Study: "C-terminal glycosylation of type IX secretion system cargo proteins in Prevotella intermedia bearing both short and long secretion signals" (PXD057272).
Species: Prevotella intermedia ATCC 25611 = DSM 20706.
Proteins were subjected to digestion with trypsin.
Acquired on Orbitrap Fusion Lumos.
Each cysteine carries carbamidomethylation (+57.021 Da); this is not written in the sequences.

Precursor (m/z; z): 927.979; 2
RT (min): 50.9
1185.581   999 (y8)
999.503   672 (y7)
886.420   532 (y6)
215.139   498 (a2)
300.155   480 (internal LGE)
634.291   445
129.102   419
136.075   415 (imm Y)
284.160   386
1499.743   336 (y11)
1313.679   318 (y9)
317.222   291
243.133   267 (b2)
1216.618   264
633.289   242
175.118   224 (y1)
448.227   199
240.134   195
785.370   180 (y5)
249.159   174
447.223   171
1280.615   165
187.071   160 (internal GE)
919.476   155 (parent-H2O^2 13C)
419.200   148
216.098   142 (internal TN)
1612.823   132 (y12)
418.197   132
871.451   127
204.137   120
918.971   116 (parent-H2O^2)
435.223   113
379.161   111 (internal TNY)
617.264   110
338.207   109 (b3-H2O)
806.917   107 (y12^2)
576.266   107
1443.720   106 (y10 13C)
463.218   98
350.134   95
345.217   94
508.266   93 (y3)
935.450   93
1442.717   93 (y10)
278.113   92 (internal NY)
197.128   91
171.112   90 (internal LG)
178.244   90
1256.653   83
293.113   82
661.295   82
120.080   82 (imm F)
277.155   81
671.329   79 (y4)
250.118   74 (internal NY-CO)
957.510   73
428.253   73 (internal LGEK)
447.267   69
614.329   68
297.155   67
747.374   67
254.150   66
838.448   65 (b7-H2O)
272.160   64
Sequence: EILGEKWITNYWFR (50%); alternatively EILGEKWLTNYWFR (50%)
These differ only by I and L, which have the same mass.
Observed mass: 1853.943 Da